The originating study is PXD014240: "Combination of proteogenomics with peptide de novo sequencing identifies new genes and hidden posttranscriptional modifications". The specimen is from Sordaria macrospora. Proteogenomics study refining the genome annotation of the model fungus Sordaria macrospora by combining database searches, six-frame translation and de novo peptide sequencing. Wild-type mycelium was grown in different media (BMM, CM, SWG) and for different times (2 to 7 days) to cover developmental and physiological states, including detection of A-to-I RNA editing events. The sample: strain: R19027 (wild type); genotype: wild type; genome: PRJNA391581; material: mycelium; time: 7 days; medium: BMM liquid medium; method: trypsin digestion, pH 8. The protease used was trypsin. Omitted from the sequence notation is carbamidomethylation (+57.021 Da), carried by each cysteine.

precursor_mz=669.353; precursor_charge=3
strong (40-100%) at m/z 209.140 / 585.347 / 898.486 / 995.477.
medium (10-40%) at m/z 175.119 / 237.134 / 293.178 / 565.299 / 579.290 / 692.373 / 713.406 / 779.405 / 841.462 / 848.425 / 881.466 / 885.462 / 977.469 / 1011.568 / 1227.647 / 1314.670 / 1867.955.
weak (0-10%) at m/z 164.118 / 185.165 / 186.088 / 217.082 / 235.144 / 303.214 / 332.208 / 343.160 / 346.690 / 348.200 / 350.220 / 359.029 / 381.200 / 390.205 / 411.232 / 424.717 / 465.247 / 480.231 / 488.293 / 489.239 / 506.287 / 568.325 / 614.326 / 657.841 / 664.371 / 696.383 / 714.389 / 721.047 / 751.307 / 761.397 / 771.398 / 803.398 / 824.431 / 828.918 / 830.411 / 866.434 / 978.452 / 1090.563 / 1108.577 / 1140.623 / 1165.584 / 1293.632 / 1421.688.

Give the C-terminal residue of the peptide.
It is arginine (R).

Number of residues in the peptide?
18 residues.

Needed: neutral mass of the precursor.
2005.037 Da, the result of (m/z minus 1.00728) times 3.

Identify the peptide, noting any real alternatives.
HVIDNLSSEIGQQPGQKR
Est. probability: 0.99
Runners-up: none in contention

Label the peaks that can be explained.
y5 = 585.347, y8 = 898.486, b9 = 995.477, a2 = 209.140, b2 = 237.134, y16^2 = 885.462, y6 = 713.406, b5 = 579.290, y9 = 1011.568, b6 = 692.373, y11 = 1227.647, b9-H2O = 977.469, b7 = 779.405, y12 = 1314.670, b8-H2O = 848.425, y8-NH3 = 881.466, y7 = 841.462, y1 = 175.119, y5^2 = 293.178, b10 = 1108.577, b7-H2O = 761.397, b6^2 = 346.690, y10 = 1140.623, y9^2 = 506.287, b3-H2O = 332.208, b11 = 1165.584, IDN internal = 343.160, b8 = 866.434, y15^2 = 828.918, y6-NH3 = 696.383, GQ internal = 186.088, b4 = 465.247, b3 = 350.220, b7^2 = 390.205, y12^2 = 657.841, y4 = 488.293, b12 = 1293.632, b9-H2O^2 = 489.239, y5-NH3 = 568.325, b13 = 1421.688, b10-H2O = 1090.563, SE internal = 217.082, y2 = 303.214, b7-H2O^2 = 381.200, b9-NH3 = 978.452, y13^2 = 714.389, y14^2 = 771.398, y7-NH3 = 824.431, y11^2 = 614.326, b8-H2O^2 = 424.717, PGQK internal = 411.232

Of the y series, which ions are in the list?
y1, y2, y4, y5, y6, y7, y8, y9, y10, y11, y12, y13, y14, y15 and y16.